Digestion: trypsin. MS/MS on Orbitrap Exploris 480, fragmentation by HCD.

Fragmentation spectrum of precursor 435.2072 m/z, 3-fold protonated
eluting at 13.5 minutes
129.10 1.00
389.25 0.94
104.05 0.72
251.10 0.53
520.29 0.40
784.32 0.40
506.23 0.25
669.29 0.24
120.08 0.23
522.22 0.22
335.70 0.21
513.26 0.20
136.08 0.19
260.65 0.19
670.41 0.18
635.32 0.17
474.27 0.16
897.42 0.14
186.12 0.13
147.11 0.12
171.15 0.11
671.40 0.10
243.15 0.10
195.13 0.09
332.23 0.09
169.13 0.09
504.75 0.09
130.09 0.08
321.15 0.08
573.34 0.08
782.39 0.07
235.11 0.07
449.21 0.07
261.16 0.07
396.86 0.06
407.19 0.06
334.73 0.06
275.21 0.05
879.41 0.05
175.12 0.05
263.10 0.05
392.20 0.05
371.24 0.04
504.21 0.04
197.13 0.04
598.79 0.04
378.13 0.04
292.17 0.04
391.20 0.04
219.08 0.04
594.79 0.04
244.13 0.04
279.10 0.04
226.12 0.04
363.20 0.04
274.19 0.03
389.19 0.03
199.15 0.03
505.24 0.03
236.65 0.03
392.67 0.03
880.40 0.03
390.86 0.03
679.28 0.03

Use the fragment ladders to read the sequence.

A neutral mass of 1302.600 Da follows from the precursor at m/z 435.2072 with charge 3+.

Here is the y series, read from the C-terminus and starting from water plus a proton (19.018):
y1 147.11: +128.09 = K
y2 275.21: +128.10 = K
y3 332.23: +57.02 = G
y4 389.25: +57.02 = G
y5 520.29: +131.04 = M
y6 635.32: +115.03 = D
y7 782.39: +147.07 = F
y8 897.42: +115.03 = D
MH+ minus the last y ion: 406.19 = an unresolved gap

Starting from a proton (1.007), the b series reads from the N-terminus:
b2 279.10: +278.09 = a gap, perhaps D + Y, or F + M, or M + M(+15.99)
b3 407.19: +128.09 = K
b4 522.22: +115.03 = D
b5 669.29: +147.07 = F
b6 784.32: +115.03 = D

So far the sequence reads [278.09 Da]KDFDMGGKK, with masses in place of the unread parts.

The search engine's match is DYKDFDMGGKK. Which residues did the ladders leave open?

278.09: DY, 278.090 by calculation
Its calculated mass is 1302.591 Da, and the precursor gives 1302.600.

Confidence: secure
Annotated peaks:
104.05: immonium M
120.08: immonium F
129.10: y1-H2O
130.09: y1-NH3
136.08: immonium Y
147.11: y1
186.12: GK internal
195.13: y4²⁺
235.11: DF-CO internal
243.15: GGK internal
244.13: KD internal
251.10: a2
260.65: y5²⁺
263.10: DF internal
275.21: y2
279.10: b2
292.17: YK internal
332.23: y3
371.24: y4-H2O
378.13: DFD internal
389.25: y4
391.20: KDF internal
392.67: b6²⁺
396.86: y10³⁺
407.19: b3
449.21: y8²⁺
504.21: b4-H2O
504.75: y9-NH3²⁺
506.23: KDFD internal
513.26: y9²⁺
520.29: y5
522.22: b4
594.79: y10²⁺
635.32: y6
669.29: b5
782.39: y7
784.32: b6
879.41: y8-H2O
897.42: y8